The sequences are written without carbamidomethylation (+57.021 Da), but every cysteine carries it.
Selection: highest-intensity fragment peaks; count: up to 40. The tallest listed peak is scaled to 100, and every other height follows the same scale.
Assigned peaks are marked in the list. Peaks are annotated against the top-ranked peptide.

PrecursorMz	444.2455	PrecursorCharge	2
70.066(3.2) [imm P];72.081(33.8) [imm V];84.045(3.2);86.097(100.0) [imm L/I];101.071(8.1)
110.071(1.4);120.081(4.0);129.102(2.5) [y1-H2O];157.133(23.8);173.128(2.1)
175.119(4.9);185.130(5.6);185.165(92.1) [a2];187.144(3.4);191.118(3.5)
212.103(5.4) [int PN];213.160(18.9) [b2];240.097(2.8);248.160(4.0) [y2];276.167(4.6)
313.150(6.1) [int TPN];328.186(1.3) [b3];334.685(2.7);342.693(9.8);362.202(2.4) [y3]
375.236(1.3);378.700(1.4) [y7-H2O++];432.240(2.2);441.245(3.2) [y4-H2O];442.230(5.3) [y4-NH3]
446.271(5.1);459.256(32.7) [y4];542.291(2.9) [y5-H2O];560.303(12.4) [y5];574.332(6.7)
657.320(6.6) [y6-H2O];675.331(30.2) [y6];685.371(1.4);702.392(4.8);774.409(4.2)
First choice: LVDTPNTK
Conf.: confident
Mods: none; Elemental formula: C38H66N10O14; Calculated monoisotopic mass: 886.4760 Da; Precursor mass error: +0.5 ppm; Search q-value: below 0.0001; From protein: Proline--tRNA ligase (proS, Q9I502); Protein positions: 254-261; Measured neutral mass: 886.476 Da

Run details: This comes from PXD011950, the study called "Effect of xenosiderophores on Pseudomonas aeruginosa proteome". Sample species: Pseudomonas aeruginosa PAO1. Conditions of this sample: strain: PAO1; material: cell lysate; medium: iron-starvation medium. Proteolytic enzyme: trypsin. Instrument of acquisition: Q Exactive.